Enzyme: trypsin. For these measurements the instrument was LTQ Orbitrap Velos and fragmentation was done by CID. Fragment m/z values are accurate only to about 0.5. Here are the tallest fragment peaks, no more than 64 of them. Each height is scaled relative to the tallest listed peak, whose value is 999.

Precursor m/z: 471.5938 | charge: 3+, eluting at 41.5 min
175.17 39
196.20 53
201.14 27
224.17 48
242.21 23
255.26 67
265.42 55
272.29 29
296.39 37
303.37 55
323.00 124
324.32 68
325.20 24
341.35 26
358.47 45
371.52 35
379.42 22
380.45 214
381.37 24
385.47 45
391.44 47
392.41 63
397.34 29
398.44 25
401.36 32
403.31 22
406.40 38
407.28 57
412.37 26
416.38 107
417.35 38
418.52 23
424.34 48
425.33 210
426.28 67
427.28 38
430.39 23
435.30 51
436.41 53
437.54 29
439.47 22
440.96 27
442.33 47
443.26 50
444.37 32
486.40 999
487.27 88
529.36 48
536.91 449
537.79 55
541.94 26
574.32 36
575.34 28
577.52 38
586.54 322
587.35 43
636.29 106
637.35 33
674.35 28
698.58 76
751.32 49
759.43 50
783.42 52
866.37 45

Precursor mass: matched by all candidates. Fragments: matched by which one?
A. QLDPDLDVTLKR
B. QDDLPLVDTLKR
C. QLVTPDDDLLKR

C, i.e. QLVTPDDDLLKR.

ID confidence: very high, 99%
Marked peaks:
175.17  y1
242.21  b2
303.37  y2
323.00  y5(2+)
341.35  b3
380.45  y6(2+)
416.38  y3
417.35  y3+i
425.33  b4-NH3
426.28  b4-NH3+i
442.33  b4
486.40  y8(2+)
529.36  y4
536.91  y9(2+)
586.54  y10(2+)
636.29  b6-H2O
637.35  b6-H2O+i
759.43  y6